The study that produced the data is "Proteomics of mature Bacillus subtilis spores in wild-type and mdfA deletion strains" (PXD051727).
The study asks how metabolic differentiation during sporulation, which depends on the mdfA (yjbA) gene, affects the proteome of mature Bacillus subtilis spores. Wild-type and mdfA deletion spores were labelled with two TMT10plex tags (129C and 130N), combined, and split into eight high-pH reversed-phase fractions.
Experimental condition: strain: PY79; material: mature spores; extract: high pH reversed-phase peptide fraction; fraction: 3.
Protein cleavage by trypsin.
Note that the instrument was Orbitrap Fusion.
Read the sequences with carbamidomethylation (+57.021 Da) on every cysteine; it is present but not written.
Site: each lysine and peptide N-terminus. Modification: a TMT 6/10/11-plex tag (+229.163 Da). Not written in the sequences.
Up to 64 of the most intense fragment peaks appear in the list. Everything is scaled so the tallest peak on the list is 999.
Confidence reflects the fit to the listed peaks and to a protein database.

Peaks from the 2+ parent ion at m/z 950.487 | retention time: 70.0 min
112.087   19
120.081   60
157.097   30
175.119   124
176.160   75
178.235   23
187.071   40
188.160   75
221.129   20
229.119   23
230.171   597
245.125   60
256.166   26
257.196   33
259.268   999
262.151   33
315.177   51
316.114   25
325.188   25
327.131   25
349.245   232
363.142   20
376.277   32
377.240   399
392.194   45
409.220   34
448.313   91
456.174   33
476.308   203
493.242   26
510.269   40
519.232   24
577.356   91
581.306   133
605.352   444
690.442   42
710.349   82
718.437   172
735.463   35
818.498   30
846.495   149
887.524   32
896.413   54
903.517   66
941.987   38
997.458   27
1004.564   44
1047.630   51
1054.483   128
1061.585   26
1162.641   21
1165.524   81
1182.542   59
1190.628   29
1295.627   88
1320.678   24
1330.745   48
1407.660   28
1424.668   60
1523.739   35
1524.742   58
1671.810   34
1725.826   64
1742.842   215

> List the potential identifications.
FVELQGTGEEATFSR
Confidence: 99%

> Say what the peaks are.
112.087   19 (imm. R-NH3)
120.081   60 (imm. F)
157.097   30 (n/a)
175.119   124 (y1)
176.160   75 (n/a)
178.235   23 (n/a)
187.071   40 (internal GE)
188.160   75 (n/a)
221.129   20 (n/a)
229.119   23 (internal VE)
230.171   597 (intact tag)
245.125   60 (y2-NH3)
256.166   26 (n/a)
257.196   33 (n/a)
259.268   999 (n/a)
262.151   33 (y2)
315.177   51 (n/a)
316.114   25 (internal GEE)
325.188   25 (n/a)
327.131   25 (n/a)
349.245   232 (a1)
363.142   20 (n/a)
376.277   32 (n/a)
377.240   399 (b1)
392.194   45 (y3-NH3)
409.220   34 (y3)
448.313   91 (a2)
456.174   33 (n/a)
476.308   203 (b2)
493.242   26 (y4-NH3)
510.269   40 (y4)
519.232   24 (y10-NH3++)
577.356   91 (a3)
581.306   133 (y5)
605.352   444 (b3)
690.442   42 (a4)
710.349   82 (y6)
718.437   172 (b4)
735.463   35 (n/a)
818.498   30 (a5)
846.495   149 (b5)
887.524   32 (n/a)
896.413   54 (y8)
903.517   66 (b6)
941.987   38 (n/a)
997.458   27 (y9)
1004.564   44 (b7)
1047.630   51 (n/a)
1054.483   128 (y10)
1061.585   26 (b8)
1162.641   21 (a9)
1165.524   81 (y11-NH3)
1182.542   59 (y11)
1190.628   29 (b9)
1295.627   88 (y12)
1320.678   24 (n/a)
1330.745   48 (n/a)
1407.660   28 (n/a)
1424.668   60 (y13)
1523.739   35 (y14)
1524.742   58 (y14 isotope)
1671.810   34 (n/a)
1725.826   64 (n/a)
1742.842   215 (n/a)

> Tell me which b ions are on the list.
b1, b2, b3, b4, b5, b6, b7, b8 and b9.

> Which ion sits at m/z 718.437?
That peak, m/z 718.437, is b4: the first 4 residues (FVEL), charge 1+.